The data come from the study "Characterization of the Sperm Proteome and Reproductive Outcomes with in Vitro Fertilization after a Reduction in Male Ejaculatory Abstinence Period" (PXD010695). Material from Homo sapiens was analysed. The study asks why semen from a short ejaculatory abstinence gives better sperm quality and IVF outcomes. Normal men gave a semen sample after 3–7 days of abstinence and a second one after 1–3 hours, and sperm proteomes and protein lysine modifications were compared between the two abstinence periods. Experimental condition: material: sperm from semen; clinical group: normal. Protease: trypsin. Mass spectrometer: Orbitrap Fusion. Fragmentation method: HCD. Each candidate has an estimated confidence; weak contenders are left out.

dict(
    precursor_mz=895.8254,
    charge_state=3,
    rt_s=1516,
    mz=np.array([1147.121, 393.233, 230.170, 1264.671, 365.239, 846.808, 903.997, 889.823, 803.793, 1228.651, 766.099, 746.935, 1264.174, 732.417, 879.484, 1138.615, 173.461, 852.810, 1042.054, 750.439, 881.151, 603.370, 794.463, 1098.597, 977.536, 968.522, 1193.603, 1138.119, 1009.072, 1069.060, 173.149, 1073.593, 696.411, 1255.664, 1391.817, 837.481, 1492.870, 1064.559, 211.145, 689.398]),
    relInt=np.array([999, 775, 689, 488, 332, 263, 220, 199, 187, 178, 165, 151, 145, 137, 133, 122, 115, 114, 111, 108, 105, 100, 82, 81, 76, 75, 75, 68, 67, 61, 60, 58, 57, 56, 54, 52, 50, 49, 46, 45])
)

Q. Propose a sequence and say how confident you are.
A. [TMT6plex]-YPLFEGQETGK[TMT6plex]K[TMT6plex]ETIEE (99%)

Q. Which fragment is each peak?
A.
1147.121	y16^2+
393.233	b1
230.170	intact tag
365.239	a1
903.997	y12^2+
889.823	p-H2O^3+
746.935	y9^2+
879.484	b5
1138.615	y16-NH3^2+
1042.054	y14^2+
750.439	b4
603.370	b3
1098.597	y15^2+
977.536	y6
968.522	y13^2+
1193.603	b8
1138.119	y16-H2O^2+
696.411	y8^2+
1391.817	y8
1492.870	y9
1064.559	b7
211.145	internal-PL